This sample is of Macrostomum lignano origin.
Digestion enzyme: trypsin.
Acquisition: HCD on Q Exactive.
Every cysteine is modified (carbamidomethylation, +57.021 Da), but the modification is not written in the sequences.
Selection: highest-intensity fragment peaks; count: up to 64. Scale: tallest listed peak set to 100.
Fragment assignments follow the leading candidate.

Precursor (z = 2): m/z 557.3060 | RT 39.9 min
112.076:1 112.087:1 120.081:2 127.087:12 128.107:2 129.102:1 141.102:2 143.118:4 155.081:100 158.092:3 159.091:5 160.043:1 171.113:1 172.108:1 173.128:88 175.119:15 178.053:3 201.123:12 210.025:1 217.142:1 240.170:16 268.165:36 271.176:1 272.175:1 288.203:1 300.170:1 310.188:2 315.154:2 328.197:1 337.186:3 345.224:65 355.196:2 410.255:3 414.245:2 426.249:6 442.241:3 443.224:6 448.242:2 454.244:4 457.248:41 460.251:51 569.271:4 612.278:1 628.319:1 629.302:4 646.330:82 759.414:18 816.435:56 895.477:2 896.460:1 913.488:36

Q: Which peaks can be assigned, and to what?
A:
y1 +R 175.119
y2 +L 288.203
y3 +G 345.224
y4 +N(+0.98) 460.251
y5 +W 646.330
y6 +I 759.414
y7 +G 816.435
y8 +P 913.488
y8++ 457.248
b2 +SL 201.123
b4 +PG 355.196
y1-NH3 158.092
y2-NH3 271.176
y3-NH3 328.197
y4-H2O 442.241
y4-NH3 443.224
y5-NH3 629.302
y5-NH3++ 315.154
y8-NH3 896.460
b4-H2O 337.186
a2 173.128
int(PG-CO) 127.087
int(GI-CO) 143.118
int(PG) 155.081
int(GI) 171.113
int(LPG) 268.165
int(IW-CO) 272.175
int(IW) 300.170
int(PGIW) 454.244
int(PGIWN(+0.98)) 569.271
imm R-NH3 112.087
imm W 159.091

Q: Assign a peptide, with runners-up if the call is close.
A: SLPGIWN(+0.98)GLR (prob. 99%)

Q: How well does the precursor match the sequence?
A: Theory gives m/z 557.3062; the error is then -0.4 ppm.

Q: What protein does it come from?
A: Vitellogenin domain-containing protein (A0A1I8JCU4), residues 231 to 240 (other genes whose proteins hold it: 2).

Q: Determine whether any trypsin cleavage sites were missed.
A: None present.